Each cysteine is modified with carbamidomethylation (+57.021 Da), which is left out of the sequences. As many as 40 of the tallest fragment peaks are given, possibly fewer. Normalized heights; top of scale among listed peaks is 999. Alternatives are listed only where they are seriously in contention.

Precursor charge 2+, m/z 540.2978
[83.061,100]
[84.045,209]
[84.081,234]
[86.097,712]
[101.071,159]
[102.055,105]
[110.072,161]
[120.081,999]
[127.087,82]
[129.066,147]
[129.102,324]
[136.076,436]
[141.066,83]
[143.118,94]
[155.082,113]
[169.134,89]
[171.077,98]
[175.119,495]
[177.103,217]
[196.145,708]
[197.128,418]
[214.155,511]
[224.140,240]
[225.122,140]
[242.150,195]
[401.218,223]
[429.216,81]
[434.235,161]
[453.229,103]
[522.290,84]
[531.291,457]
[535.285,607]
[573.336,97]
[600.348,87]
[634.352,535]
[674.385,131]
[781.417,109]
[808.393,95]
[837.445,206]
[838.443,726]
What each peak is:
175.119 → y(1)
434.235 → y(4)
535.285 → y(5)
634.352 → y(6)
781.417 → y(7)
838.443 → y(8)
242.150 → b(2)
224.140 → b(2)-H2O
225.122 → b(2)-NH3
429.216 → b(4)-NH3
101.071 → a(1)
214.155 → a(2)
531.291 → prec-H2O++
84.045 → imm(Q-NH3)
86.097 → imm(L/I)
120.081 → imm(F)
Shortlist:
1. QLGFVTTSAR (confidence 99%)
Modified residues: none
Calculated monoisotopic mass: 1078.5771 Da
Precursor error: +3.6 ppm
Explained intensity: 59%
Bonds covered: 6 of 9
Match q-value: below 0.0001
Protein's organism: Streptomyces peucetius
Observed mass: 1078.581 Da
Order taken from the database: Q1-L2, T7-A9

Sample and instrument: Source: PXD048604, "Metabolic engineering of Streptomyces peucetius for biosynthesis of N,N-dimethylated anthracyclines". Taxon: Streptomyces peucetius subsp. caesius. For digestion, trypsin was used. Setup: Q Exactive HF, HCD.